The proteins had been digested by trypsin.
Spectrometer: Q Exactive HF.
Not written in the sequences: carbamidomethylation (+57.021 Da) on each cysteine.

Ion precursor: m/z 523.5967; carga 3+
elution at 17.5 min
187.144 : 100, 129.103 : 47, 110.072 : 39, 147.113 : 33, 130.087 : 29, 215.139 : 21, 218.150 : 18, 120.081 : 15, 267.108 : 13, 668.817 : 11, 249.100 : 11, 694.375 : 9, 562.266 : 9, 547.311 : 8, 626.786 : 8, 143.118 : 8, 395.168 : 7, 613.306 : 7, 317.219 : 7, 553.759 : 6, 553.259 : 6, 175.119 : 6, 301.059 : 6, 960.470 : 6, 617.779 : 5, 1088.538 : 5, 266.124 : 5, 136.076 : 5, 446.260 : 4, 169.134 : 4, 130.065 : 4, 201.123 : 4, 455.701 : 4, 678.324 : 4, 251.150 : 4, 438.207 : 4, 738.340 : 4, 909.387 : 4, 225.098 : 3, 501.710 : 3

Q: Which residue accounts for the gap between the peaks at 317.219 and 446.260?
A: Subtraction gives 129.041, which matches the residue mass of glutamate (E) (129.043).

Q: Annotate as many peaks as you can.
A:
| m/z | ion |
|---|---|
| 147.11 | y1 |
| 218.15 | y2 |
| 317.22 | y3 |
| 446.26 | y4 |
| 547.31 | y5 |
| 694.38 | y6 |
| 960.47 | y8 |
| 1088.54 | y9 |
| 613.31 | y10(2+) |
| 215.14 | b2 |
| 738.34 | b6 |
| 438.21 | b7(2+) |
| 562.27 | b9(2+) |
| 626.79 | b10(2+) |
| 129.10 | y1-H2O |
| 130.09 | y1-NH3 |
| 201.12 | y2-NH3 |
| 668.82 | y11-H2O(2+) |
| 553.26 | b9-H2O(2+) |
| 553.76 | b9-NH3(2+) |
| 617.78 | b10-H2O(2+) |
| 187.14 | a2 |
| 249.10 | internal EH-H2O |
| 266.12 | internal HQ |
| 267.11 | internal EH |
| 395.17 | internal EHQ |
| 110.07 | imm(H) |
| 120.08 | imm(F) |

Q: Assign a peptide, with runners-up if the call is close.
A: TLEHQEHFTEVAK, 99%

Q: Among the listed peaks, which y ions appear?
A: y1, y2, y3, y4, y5, y6, y8, y9 and y10.

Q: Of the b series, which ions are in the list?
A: b2, b6, b7, b9 and b10.

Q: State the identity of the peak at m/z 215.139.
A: m/z 215.139 represents b2, namely the first 2 residues (TL), charge 1+.